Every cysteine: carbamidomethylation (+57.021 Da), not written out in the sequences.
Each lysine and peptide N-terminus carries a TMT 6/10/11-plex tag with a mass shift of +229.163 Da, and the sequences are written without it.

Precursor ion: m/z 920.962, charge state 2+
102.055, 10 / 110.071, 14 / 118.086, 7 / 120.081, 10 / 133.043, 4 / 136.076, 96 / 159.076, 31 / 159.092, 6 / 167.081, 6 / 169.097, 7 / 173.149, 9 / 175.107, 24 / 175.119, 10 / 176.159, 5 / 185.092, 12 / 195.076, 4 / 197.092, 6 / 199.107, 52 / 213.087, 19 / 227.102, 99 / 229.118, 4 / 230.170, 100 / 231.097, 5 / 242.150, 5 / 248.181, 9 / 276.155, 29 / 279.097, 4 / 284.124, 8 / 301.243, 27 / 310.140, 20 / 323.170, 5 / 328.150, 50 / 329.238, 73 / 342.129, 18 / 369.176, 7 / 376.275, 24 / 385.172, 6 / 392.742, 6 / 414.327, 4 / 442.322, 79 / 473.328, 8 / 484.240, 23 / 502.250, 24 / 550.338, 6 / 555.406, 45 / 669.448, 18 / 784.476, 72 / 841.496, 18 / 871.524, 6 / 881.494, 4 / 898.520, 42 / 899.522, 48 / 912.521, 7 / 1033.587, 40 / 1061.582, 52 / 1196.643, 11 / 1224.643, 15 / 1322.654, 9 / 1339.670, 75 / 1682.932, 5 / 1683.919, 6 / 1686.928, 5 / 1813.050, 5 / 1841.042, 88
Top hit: VLLNDGGYYDPETGV [almost certain]
Mods: only the fixed ones
Matched intensity: 78%
Backbone bonds with an ion: 13 of 14
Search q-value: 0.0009
From protein: EMILIN-1 (EMILIN1, Q9Y6C2)
Residues: 892-906
Protein's organism: Homo sapiens
Observed mass: 1839.909 Da
Peak labels:
102.055, 10 [imm E] / 110.071, 14 [?] / 118.086, 7 [y1] / 120.081, 10 [?] / 133.043, 4 [?] / 136.076, 96 [imm Y] / 159.076, 31 [internal-TG] / 159.092, 6 [?] / 167.081, 6 [?] / 169.097, 7 [?] / 173.149, 9 [?] / 175.107, 24 [y2] / 175.119, 10 [?] / 176.159, 5 [?] / 185.092, 12 [internal-DP-CO] / 195.076, 4 [?] / 197.092, 6 [?] / 199.107, 52 [internal-PE-CO] / 213.087, 19 [internal-DP] / 227.102, 99 [internal-PE] / 229.118, 4 [?] / 230.170, 100 [whole tag] / 231.097, 5 [internal-ET] / 242.150, 5 [?] / 248.181, 9 [?] / 276.155, 29 [y3] / 279.097, 4 [internal-YD] / 284.124, 8 [?] / 301.243, 27 [a1] / 310.140, 20 [internal-PET-H2O] / 323.170, 5 [?] / 328.150, 50 [internal-PET] / 329.238, 73 [b1] / 342.129, 18 [internal-DPE] / 369.176, 7 [?] / 376.275, 24 [?] / 385.172, 6 [internal-PETG] / 392.742, 6 [?] / 414.327, 4 [a2] / 442.322, 79 [b2] / 473.328, 8 [?] / 484.240, 23 [y5-H2O] / 502.250, 24 [y5] / 550.338, 6 [?] / 555.406, 45 [b3] / 669.448, 18 [b4] / 784.476, 72 [b5] / 841.496, 18 [b6] / 871.524, 6 [?] / 881.494, 4 [b7-NH3] / 898.520, 42 [b7] / 899.522, 48 [?] / 912.521, 7 [?] / 1033.587, 40 [a8] / 1061.582, 52 [b8] / 1196.643, 11 [a9] / 1224.643, 15 [b9] / 1322.654, 9 [b10-NH3] / 1339.670, 75 [b10] / 1682.932, 5 [?] / 1683.919, 6 [?] / 1686.928, 5 [?] / 1813.050, 5 [?] / 1841.042, 88 [?]

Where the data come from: The sample is from Homo sapiens. Conditions of this sample: material: esophageal biopsy; multiplexed: Barrett's esophagus, paired adjacent normal and non-Barrett's control biopsies. Digestion: trypsin. The instrument in this experiment was Q Exactive HF-X. Processing: isotope clusters collapsed and converted to charge 1; other peaks left as measured.